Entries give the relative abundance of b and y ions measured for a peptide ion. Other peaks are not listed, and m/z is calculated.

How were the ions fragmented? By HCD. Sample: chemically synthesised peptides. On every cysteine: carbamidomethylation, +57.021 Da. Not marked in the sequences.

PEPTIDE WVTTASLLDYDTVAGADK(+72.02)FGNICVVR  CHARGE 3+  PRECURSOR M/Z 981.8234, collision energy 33
175.119:100.0 (y1)
274.187:48.9 (y2)
286.155:47.6 (b2)
373.256:30.4 (y3)
387.203:19.8 (b3)
488.250:6.8 (b4)
559.287:16.3 (b5)
646.320:6.9 (b6)
759.404:11.3 (b7)
817.435:44.9 (y7)
872.488:15.8 (b8)
987.515:36.7 (b9)
1093.033:5.3 (y19^2+)
1150.578:13.8 (b10)
1265.605:17.2 (b11)
1366.652:13.7 (b12)
1379.192:37.2 (y25^2+)
1407.705:37.2 (y12)
1577.810:12.4 (y14)

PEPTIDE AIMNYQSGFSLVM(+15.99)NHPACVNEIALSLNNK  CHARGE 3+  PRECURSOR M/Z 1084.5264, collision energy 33
147.113:10.9 (y1)
185.128:87.6 (b2)
261.156:48.4 (y2)
316.169:27.1 (b3)
375.199:68.3 (y3)
430.212:27.2 (b4)
488.283:38.9 (y4)
575.315:100.0 (y5)
593.275:33.7 (b5)
688.399:40.4 (y6)
721.334:11.4 (b6)
759.436:70.0 (y7)
855.392:12.0 (b15^2+)
872.520:12.2 (y8)
939.437:12.5 (b17^2+)
1077.046:9.1 (y19^2+)
1115.605:18.7 (y10)

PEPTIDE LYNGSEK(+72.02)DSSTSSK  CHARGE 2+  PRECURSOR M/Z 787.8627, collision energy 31
147.113:100.0 (y1)
234.145:32.9 (y2)
277.155:28.2 (b2)
321.177:27.0 (y3)
356.161:2.6 (y7^2+)
509.257:40.0 (y5)
520.741:1.7 (y9^2+)
596.289:28.5 (y6)
671.294:1.8 (b12^2+)
711.316:44.8 (y7)
731.321:3.8 (y13^2+)
911.432:60.9 (y8)
1040.474:12.1 (y9)
1127.506:15.1 (y10)
1184.528:28.9 (y11)

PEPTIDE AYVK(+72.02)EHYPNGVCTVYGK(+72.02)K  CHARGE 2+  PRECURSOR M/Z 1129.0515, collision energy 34
147.113:46.9 (y1)
235.108:43.7 (b2)
347.229:49.1 (y2)
404.250:95.5 (y3)
567.314:95.8 (y4)
800.394:91.9 (b6)
963.457:100.0 (b7)

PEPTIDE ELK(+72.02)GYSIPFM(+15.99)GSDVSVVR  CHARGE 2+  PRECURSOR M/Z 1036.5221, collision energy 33
175.119:29.8 (y1)
243.134:4.2 (b2)
274.187:4.5 (y2)
373.256:3.1 (y3)
443.250:21.9 (b3)
559.356:20.8 (y5)
656.318:8.8 (b11^2+)
663.335:6.9 (b5)
750.367:5.1 (b6)
818.437:12.8 (y8)
1209.593:100.0 (y11)
1322.677:5.7 (y12)
1409.709:13.9 (y13)
1629.794:8.2 (y15)

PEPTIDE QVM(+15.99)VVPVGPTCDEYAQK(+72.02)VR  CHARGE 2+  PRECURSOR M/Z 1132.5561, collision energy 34
175.119:14.3 (y1)
228.134:27.0 (b2)
274.187:7.5 (y2)
375.170:97.8 (b3)
474.238:100.0 (b4)
474.303:6.7 (y3)
573.307:29.4 (b5)
602.362:10.9 (y4)
673.399:15.6 (y5)
748.346:4.9 (y12^2+)
836.462:22.1 (y6)
965.505:60.4 (y7)
1080.532:9.9 (y8)
1495.685:39.2 (y12)

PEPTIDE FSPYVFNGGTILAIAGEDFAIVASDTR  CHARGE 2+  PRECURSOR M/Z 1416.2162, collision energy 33
175.119:21.2 (y1)
276.167:100.0 (y2)
332.160:4.2 (b3)
391.194:4.5 (y3)
478.226:7.5 (y4)
495.224:13.1 (b4)
549.263:21.0 (y5)
594.292:11.1 (b5)
648.331:29.6 (y6)
761.415:12.1 (y7)
832.452:10.0 (y8)
979.521:39.0 (y9)
1094.548:9.3 (y10)
1223.590:4.0 (y11)
1280.612:30.7 (y12)
1351.649:33.9 (y13)
1464.733:22.5 (y14)
1535.770:24.5 (y15)
1648.854:18.3 (y16)
1761.938:8.3 (y17)
1977.029:5.2 (y20)

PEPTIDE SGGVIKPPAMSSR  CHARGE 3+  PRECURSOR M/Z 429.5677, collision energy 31
145.061:30.2 (b2)
175.119:32.4 (y1)
202.082:16.5 (b3)
240.615:2.0 (y4^2+)
301.151:5.1 (b4)
320.195:8.7 (b7^2+)
324.660:5.3 (y6^2+)
349.183:17.2 (y3)
368.721:0.5 (b8^2+)
373.187:100.0 (y7^2+)
414.235:3.2 (b5)
437.234:18.2 (y8^2+)
480.223:11.7 (y4)
493.776:6.4 (y9^2+)
542.330:3.3 (b6)
551.261:9.0 (y5)
571.821:14.0 (y11^2+)
648.313:21.0 (y6)
745.366:58.0 (y7)
807.472:1.9 (b9)
873.461:1.0 (y8)
938.513:0.7 (b10)
986.545:2.9 (y9)

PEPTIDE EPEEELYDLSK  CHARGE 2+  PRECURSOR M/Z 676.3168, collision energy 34
147.113:29.8 (y1)
227.103:11.9 (b2)
234.145:73.8 (y2)
313.163:1.1 (y5^2+)
347.229:55.1 (y3)
356.145:5.6 (b3)
462.256:74.8 (y4)
485.188:5.5 (b4)
611.796:11.1 (y10^2+)
614.230:2.2 (b5)
625.319:100.0 (y5)
727.314:1.2 (b6)
738.403:80.4 (y6)
867.446:55.4 (y7)
996.488:38.8 (y8)
1005.405:1.3 (b8)
1125.531:31.8 (y9)
1222.584:1.1 (y10)

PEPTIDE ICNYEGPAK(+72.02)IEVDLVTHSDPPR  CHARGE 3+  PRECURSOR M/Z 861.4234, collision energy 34
175.119:23.3 (y1)
272.172:4.6 (y2)
354.675:1.7 (y6^2+)
369.224:100.0 (y3)
571.283:3.6 (y5)
708.342:4.2 (y6)
739.386:2.0 (y13^2+)
809.390:13.8 (y7)
837.906:13.8 (b14^2+)
839.444:1.8 (y14^2+)
908.458:3.5 (y8)
923.489:3.5 (y16^2+)
952.000:5.5 (y17^2+)
1016.521:2.3 (y18^2+)
1021.543:6.6 (y9)
1136.569:12.2 (y10)
1235.638:7.3 (y11)
1364.680:19.3 (y12)
1477.765:13.8 (y13)

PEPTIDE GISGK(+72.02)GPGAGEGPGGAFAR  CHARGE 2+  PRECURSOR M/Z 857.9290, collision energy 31
171.113:31.6 (b2)
175.119:100.0 (y1)
246.156:3.6 (y2)
258.145:49.8 (b3)
315.166:17.4 (b4)
399.211:13.9 (b9^2+)
464.262:1.6 (y4)
515.282:43.3 (b5)
520.754:1.3 (b12^2+)
521.283:3.0 (y5)
569.280:16.4 (b13^2+)
572.304:60.6 (b6)
600.791:2.7 (y14^2+)
626.302:1.6 (b15^2+)
669.357:20.7 (b7)
675.357:18.8 (y7)
700.849:27.2 (y15^2+)
729.360:20.8 (y16^2+)
732.379:30.5 (y8)
735.355:8.9 (b17^2+)
797.415:23.2 (b9)
829.418:14.1 (y18^2+)
861.421:19.7 (y9)
918.443:73.1 (y10)
989.480:15.2 (y11)
1040.501:3.0 (b12)
1046.501:10.6 (y12)
1137.553:17.3 (b13)
1143.554:62.1 (y13)
1200.576:92.0 (y14)
1322.634:6.5 (b16)
1400.692:3.0 (y15)
1544.745:11.0 (y17)

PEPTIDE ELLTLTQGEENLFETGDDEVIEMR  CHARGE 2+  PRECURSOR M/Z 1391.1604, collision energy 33
175.119:58.3 (y1)
243.134:51.8 (b2)
306.159:61.5 (y2)
435.202:53.8 (y3)
776.397:63.6 (y6)
891.424:69.3 (y7)
1063.472:55.0 (y9)
1164.520:74.1 (y10)
1293.563:72.3 (y11)
1440.631:100.0 (y12)

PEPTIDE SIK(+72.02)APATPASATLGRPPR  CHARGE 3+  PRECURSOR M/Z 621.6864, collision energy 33
175.119:6.5 (y1)
201.123:8.7 (b2)
369.224:5.1 (y3)
401.239:18.3 (b3)
455.256:1.2 (b9^2+)
472.277:2.8 (b4)
477.778:0.8 (y9^2+)
513.296:0.8 (y10^2+)
561.823:14.5 (y11^2+)
612.346:4.9 (y12^2+)
647.865:5.4 (y13^2+)
696.391:100.0 (y14^2+)
731.910:45.0 (y15^2+)
831.968:24.0 (y16^2+)
1122.638:4.7 (y11)

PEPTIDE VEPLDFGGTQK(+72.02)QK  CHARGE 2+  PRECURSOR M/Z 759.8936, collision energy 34
147.113:33.3 (y1)
229.118:36.8 (b2)
275.171:7.1 (y2)
326.171:67.3 (b3)
475.287:16.9 (y3)
603.346:8.1 (y4)
645.838:45.4 (y11^2+)
704.394:8.2 (y5)
761.415:23.3 (y6)
818.437:66.0 (y7)
965.505:58.1 (y8)
1080.532:100.0 (y9)
1193.616:24.5 (y10)
1290.669:40.7 (y11)
1372.674:5.4 (b12)